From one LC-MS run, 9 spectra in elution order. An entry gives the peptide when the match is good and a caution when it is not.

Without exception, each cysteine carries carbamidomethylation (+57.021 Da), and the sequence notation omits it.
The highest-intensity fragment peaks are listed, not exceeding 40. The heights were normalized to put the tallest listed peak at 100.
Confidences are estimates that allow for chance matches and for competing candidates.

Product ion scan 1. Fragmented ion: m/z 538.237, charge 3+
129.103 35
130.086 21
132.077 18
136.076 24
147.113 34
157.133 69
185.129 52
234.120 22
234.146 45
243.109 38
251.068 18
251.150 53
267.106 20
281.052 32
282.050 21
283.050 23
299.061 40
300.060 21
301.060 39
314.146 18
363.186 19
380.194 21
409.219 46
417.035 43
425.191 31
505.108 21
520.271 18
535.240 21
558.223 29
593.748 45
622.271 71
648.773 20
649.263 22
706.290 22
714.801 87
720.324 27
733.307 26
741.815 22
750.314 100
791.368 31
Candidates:
  LANQAAEAAESGDESK plus a sodium ion in place of a proton (+21.982 Da), site not determined (confidence 90%)
Fragment assignments:
129.10 → y1-H2O
130.09 → y1-NH3
147.11 → y1
157.13 → a2
185.13 → b2
234.15 → y2
243.11 → internal NQ
314.15 → internal ANQ
363.19 → y3
409.22 → b4-H2O
535.24 → y5
558.22 → y11++
593.75 → y12++
622.27 → y6
648.77 → y13-H2O++
649.26 → y13-NH3++
706.29 → y14-NH3++
714.80 → y14++
720.32 → b7
733.31 → y7-H2O
741.82 → y15-NH3++
750.31 → y15++
791.37 → b8

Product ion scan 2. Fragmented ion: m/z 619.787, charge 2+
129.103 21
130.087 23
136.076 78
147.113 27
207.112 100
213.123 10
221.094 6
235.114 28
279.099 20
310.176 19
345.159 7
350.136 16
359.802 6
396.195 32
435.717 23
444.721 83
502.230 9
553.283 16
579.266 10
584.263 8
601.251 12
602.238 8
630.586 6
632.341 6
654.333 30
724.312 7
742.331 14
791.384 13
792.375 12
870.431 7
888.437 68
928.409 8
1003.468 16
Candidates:
  AYDPHTGWYK selected as M+1 (confidence 99%)
Fragment assignments:
129.10 → y1-H2O
130.09 → y1-NH3
136.08 → imm(Y)
147.11 → y1
207.11 → a2
279.10 → internal YD
310.18 → y2
345.16 → internal TGW
350.14 → b3
396.20 → y6++
435.72 → y7-H2O++
444.72 → y7++
502.23 → y8++
553.28 → y4
579.27 → internal PHTGW
654.33 → y5
724.31 → b7-H2O
742.33 → internal PHTGWY
791.38 → y6
870.43 → y7-H2O
888.44 → y7
928.41 → b8
1003.47 → y8

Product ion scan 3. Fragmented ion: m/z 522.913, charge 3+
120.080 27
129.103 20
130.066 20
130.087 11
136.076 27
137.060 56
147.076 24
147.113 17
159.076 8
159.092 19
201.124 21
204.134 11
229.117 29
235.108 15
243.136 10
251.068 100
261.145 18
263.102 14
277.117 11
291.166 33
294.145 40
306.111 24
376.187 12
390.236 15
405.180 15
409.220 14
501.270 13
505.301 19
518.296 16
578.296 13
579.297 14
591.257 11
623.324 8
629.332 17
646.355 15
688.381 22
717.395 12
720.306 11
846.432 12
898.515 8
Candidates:
  ASM[Oxidation]VWEEAQQVSGK selected as M+1 (confidence 99%)
Fragment assignments:
129.10 → y1-H2O
130.09 → y1-NH3
147.11 → y1
159.08 → b2
159.09 → imm(W)
204.13 → y2
291.17 → y3
306.11 → b3
390.24 → y4
405.18 → b4
501.27 → y5-NH3
518.30 → y5
591.26 → b5
629.33 → y6-NH3
646.36 → y6
717.40 → y7
720.31 → b6
846.43 → y8

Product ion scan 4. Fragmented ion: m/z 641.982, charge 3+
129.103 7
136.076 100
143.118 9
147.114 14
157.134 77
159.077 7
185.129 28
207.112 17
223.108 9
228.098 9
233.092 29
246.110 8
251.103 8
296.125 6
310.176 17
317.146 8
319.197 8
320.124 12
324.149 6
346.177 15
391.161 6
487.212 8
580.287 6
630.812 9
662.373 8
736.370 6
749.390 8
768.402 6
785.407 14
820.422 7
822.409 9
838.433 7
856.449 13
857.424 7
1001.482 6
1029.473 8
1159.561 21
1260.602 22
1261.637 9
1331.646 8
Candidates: not identified

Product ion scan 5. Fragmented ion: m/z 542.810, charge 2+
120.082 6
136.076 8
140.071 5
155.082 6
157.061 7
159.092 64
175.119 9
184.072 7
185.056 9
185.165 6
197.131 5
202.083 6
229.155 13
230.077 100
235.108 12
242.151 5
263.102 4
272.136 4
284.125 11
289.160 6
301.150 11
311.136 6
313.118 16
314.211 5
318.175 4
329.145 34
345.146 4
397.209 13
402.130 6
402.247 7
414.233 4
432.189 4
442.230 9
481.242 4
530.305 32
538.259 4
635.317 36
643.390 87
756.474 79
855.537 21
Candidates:
  NN[Deamidated]VIIQLNR (confidence 55%)
  N[Deamidated]NVIIQLNR (confidence 40%)
The site of the modification is ambiguous.
Fragment assignments for the first candidate:
175.12 → y1
202.08 → a2
230.08 → b2
242.15 → internal IQ
272.14 → y2-NH3
289.16 → y2
301.15 → a3
311.14 → b3-H2O
329.15 → b3
402.25 → y3
414.23 → a4
442.23 → b4
530.31 → y4
643.39 → y5
756.47 → y6
855.54 → y7

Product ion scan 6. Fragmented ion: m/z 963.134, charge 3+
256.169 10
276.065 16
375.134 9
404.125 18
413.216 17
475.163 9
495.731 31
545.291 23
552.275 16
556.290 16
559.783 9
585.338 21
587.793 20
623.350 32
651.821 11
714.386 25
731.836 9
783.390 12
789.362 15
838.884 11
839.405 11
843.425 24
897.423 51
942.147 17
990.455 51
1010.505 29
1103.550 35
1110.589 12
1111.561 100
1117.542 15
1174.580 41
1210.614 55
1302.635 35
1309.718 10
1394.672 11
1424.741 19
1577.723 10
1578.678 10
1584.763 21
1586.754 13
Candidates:
  RVDTLEEM[Oxidation]LAQCDVVTINCPLHEK selected as M+1 (confidence 99%)
Fragment assignments:
276.07 → internal CD
375.13 → internal CDV
404.13 → internal QCD
413.22 → y3
475.16 → internal AQCD
495.73 → b8++
552.28 → b9++
556.29 → y9++
585.34 → b5
587.79 → b10++
623.35 → y5
651.82 → b11++
714.39 → b6
731.84 → b12++
783.39 → y6
789.36 → b13++
838.88 → b14++
839.41 → y21+++
843.43 → b7
897.42 → y7
990.46 → b8
1010.51 → y8
1103.55 → b9
1110.59 → b10-CH4SO
1111.56 → y9
1174.58 → b10
1210.61 → y10
1302.64 → b11
1309.72 → y11
1424.74 → y12
1577.72 → b13
1584.76 → y13

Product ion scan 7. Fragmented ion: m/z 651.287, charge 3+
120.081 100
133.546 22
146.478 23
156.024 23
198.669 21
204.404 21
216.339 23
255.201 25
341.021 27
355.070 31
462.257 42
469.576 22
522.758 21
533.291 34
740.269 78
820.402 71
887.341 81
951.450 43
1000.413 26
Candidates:
  HEDDGWFLMSEAASIDK selected as M+1 (confidence 90%)
Fragment assignments:
120.08 → imm(F)
462.26 → y4
533.29 → y5
740.27 → b6
820.40 → y8
887.34 → b7
951.45 → y9
1000.41 → b8

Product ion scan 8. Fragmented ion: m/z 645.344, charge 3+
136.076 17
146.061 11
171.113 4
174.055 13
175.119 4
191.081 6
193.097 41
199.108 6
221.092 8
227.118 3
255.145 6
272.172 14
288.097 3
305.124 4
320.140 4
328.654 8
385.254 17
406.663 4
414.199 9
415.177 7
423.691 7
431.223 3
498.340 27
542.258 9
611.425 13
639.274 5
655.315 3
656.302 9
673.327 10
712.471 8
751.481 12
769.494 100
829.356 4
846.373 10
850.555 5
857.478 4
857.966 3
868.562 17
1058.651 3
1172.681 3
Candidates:
  GYPTSQQNW[Trp->Kynurenin]VGTLLLPR (confidence 90%)
Fragment assignments:
136.08 → imm(Y)
171.11 → internal PT-CO
175.12 → y1
193.10 → a2
199.11 → internal PT
221.09 → b2
255.15 → y2-NH3
272.17 → y2
305.12 → internal NW[Trp->Kynurenin]
385.25 → y3
414.20 → internal PTSQ
498.34 → y4
542.26 → internal PTSQQ
611.43 → y5
656.30 → internal PTSQQN
712.47 → y6
751.48 → y7-H2O
769.49 → y7
850.56 → y8-H2O
868.56 → y8
1172.68 → y10

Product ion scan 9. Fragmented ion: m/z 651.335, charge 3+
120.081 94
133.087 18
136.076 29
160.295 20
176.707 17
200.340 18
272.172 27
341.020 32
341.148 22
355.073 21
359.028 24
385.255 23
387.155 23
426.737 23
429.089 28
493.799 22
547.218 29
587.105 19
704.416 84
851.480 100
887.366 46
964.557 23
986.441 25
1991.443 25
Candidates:
  CGVETPENVLFGYVIPR selected as M+2 (confidence 90%)
Fragment assignments:
120.08 → imm(F)
136.08 → imm(Y)
272.17 → y2
341.15 → internal PEN
385.26 → y3
547.22 → b5
704.42 → y6
851.48 → y7
887.37 → b8
964.56 → y8
986.44 → b9

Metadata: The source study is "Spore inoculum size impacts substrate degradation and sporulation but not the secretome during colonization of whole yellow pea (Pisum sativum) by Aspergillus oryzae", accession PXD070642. The study covers Lathyrus oleraceus and Aspergillus oryzae RIB40. Experimental condition: material: aqueous extract of colonized pea; time: 7 days; medium: whole yellow pea (solid-state fermentation). Protease used: trypsin. Acquisition instrument: Orbitrap Exploris 480.